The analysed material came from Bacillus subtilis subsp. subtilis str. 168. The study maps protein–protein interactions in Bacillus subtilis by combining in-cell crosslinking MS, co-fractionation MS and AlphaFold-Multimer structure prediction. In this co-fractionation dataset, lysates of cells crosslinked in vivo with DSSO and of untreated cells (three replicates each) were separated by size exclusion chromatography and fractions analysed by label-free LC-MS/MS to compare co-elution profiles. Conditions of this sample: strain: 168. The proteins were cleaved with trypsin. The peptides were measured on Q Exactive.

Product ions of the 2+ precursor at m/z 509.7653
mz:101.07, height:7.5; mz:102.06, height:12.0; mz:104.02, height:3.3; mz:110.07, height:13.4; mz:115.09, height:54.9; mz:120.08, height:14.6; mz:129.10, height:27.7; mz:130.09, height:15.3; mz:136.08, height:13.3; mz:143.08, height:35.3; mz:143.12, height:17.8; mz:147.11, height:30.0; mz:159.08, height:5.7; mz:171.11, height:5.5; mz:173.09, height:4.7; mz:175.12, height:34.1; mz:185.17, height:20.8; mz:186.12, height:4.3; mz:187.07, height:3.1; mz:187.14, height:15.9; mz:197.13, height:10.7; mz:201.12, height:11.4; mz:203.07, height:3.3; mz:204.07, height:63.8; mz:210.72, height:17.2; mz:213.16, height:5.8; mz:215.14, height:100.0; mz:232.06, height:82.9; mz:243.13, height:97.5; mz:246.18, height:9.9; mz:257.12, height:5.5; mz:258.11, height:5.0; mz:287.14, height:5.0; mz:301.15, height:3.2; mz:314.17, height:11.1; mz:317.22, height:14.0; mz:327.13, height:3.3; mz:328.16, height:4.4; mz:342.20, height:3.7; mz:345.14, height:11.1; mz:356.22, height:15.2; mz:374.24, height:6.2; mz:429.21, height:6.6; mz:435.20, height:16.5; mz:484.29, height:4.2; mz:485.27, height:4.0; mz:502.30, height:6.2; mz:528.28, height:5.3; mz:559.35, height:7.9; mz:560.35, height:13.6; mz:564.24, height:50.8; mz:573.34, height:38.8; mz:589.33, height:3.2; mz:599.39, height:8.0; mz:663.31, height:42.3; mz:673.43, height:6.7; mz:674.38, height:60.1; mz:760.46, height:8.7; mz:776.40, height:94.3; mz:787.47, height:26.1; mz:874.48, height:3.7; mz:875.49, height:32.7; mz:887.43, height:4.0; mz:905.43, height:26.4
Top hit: LELVEMER, 0.99
Precursor mass error: -0.4 ppm; Intensity explained: 39%; Source protein: Nicotinate-nucleotide adenylyltransferase (nadD, P54455); Residues: 72-79; Taxon: Bacillus subtilis; Precursor neutral mass: 1017.516 Da; Order taken from the database: M6-E7
Peak identities: 102.06 -> imm(E); 175.12 -> y1; 215.14 -> a2; 243.13 -> b2; 287.14 -> y2-NH3; 342.20 -> int(ELV); 356.22 -> b3; 435.20 -> y3; 564.24 -> y4; 663.31 -> y5; 776.40 -> y6; 887.43 -> y7-H2O; 905.43 -> y7